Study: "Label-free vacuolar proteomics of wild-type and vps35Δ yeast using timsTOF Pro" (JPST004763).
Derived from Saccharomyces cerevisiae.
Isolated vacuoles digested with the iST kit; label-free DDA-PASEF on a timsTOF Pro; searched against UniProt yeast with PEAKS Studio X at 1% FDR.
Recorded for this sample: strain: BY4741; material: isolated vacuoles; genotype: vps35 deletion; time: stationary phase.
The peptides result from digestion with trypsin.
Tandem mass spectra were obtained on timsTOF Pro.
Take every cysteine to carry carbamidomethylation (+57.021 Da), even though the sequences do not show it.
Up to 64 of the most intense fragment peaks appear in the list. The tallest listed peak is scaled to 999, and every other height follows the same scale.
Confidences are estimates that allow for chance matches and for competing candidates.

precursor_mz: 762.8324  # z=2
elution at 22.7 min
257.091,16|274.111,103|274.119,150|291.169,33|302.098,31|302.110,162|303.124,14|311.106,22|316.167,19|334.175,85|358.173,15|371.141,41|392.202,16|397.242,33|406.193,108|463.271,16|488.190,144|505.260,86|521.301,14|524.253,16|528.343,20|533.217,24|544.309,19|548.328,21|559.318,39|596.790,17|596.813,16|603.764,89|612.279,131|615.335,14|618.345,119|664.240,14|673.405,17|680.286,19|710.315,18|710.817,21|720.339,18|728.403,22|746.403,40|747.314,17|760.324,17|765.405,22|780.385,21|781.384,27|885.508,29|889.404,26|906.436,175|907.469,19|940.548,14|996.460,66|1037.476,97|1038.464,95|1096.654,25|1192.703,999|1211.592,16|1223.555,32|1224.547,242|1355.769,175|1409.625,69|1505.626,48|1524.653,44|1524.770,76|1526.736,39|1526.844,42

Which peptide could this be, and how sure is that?
* DWWMCQLVDSGK: very high, 99%

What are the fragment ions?
274.119 is a2+; 291.169 is y3+; 302.110 is b2+; 406.193 is y4+; 488.190 is b3+; 505.260 is y5+; 533.217 is int(MCQL); 603.764 is y10-NH3++; 612.279 is y10++; 618.345 is y6+; 664.240 is int(WWMC); 728.403 is y7-H2O+; 746.403 is y7+; 889.404 is y8-NH3+; 906.436 is y8+; 1037.476 is y9+; 1223.555 is y10+; 1409.625 is y11+; 1524.653 is parent+

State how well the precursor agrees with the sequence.
By calculation the m/z is 762.8341, which means an error of -2.3 ppm.

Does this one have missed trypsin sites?
No missed sites.

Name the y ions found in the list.
y3, y4, y5, y6, y7, y8, y9, y10 and y11.

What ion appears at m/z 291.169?
Ion: y3+. m/z: 291.169. Corresponds to the last 3 residues (SGK), charge 1+.